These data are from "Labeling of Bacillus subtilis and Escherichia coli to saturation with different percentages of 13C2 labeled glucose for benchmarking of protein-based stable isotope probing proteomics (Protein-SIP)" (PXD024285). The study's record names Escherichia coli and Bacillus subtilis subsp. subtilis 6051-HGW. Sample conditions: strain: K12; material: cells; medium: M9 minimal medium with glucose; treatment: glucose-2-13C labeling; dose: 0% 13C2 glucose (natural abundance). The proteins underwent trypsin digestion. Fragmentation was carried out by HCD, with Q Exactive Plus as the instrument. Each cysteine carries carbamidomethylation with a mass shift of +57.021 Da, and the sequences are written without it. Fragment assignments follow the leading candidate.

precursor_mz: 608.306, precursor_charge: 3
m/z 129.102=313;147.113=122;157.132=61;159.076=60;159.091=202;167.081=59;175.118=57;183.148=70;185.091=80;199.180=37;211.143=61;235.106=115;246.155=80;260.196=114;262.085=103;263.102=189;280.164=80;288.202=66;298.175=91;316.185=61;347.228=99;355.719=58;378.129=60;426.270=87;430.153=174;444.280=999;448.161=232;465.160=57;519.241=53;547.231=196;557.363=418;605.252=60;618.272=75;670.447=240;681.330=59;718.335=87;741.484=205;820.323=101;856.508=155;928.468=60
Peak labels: 147.11 (y1+ +K), 260.20 (y2+ +L), 347.23 (y3+ +S), 444.28 (y4+ +P), 557.36 (y5+ +I), 670.45 (y6+ +L), 741.48 (y7+ +A), 856.51 (y8+ +D), 262.09 (b2+ +CT), 448.16 (b3+ +W), 547.23 (b4+ +V), 618.27 (b5+ +A), 820.32 (b7+ +SD), 129.10 (y1-H2O+), 426.27 (y4-H2O+), 430.15 (b3-H2O+), 159.08 (int. AS), 167.08 (int. PS-H2O), 183.15 (int. IP-CO), 185.09 (int. PS), 211.14 (int. IP), 235.11 (int. DF-CO), 263.10 (int. DF), 280.16 (int. IPS-H2O), 298.18 (int. IPS), 378.13 (int. DFD), 465.16 (int. SDFD), 159.09 (immonium W)
Peptide: CTWVASDFDALIPSLK (99%)
PTMs: only the fixed ones
Molecular formula: C83H127N19O25S
Monoisotopic mass: 1821.8971 Da
Intensity explained: 87%
Bonds covered: 13 of 15
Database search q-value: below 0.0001
Protein match: Lysine/arginine/ornithine-binding periplasmic protein (argT, P09551)
Location: 67-82
Protein's organism: Escherichia coli
Observed mass: 1821.896 Da
Residues the ladder does not order: C1-T2, S6-D7